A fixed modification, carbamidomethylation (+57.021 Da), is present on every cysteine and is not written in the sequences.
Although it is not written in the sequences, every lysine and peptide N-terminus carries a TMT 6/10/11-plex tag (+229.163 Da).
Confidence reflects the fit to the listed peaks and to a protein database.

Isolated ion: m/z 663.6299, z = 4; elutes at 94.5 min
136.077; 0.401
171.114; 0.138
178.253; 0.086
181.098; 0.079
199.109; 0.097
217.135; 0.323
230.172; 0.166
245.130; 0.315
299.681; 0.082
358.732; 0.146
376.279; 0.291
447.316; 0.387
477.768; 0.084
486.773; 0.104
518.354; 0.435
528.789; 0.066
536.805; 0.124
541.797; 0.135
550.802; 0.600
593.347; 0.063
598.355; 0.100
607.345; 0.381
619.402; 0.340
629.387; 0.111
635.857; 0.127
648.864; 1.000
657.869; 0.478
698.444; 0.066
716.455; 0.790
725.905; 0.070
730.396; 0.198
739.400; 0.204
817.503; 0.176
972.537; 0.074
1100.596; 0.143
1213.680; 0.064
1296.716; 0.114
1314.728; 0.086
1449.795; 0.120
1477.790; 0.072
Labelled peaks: 376.279 -> y1, 447.316 -> y2, 518.354 -> y3, 619.402 -> y4, 716.455 -> y5, 358.732 -> y5^2, 817.503 -> y6, 598.355 -> b3, 299.681 -> b3^2, 972.537 -> b7, 486.773 -> b7^2, 1100.596 -> b8, 550.802 -> b8^2, 1213.680 -> b9, 607.345 -> b9^2, 1314.728 -> b10, 657.869 -> b10^2, 1477.790 -> b11, 739.400 -> b11^2, 698.444 -> y5-H2O, 477.768 -> b7-H2O^2, 541.797 -> b8-H2O^2, 1296.716 -> b10-H2O, 648.864 -> b10-H2O^2, 730.396 -> b11-H2O^2, 1449.795 -> a11, 171.114 -> internal-TP-CO, 181.098 -> internal-TP-H2O, 199.109 -> internal-TP, 217.135 -> internal-PF-CO, 245.130 -> internal-PF, 136.077 -> imm(Y), 230.172 -> whole tag
First choice: RPDTTATQLTYPFITPTAAK
Est. probability: 0.99
Modified residues: only the fixed ones
Precursor mass error: +6.4 ppm
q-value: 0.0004
From protein: CRISPR-associated protein Cas5 (Dhaf_3937, B8FSG3)
Location: 17-36

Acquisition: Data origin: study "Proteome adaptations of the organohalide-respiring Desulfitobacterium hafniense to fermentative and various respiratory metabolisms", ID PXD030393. This one is from Desulfitobacterium hafniense DCB-2. Conditions of this sample: strain: DCB-2; material: cells; extract: OFF-Gel peptide fraction; fraction: 12. The protease here was trypsin. Data were collected with HCD fragmentation on Orbitrap Fusion Lumos.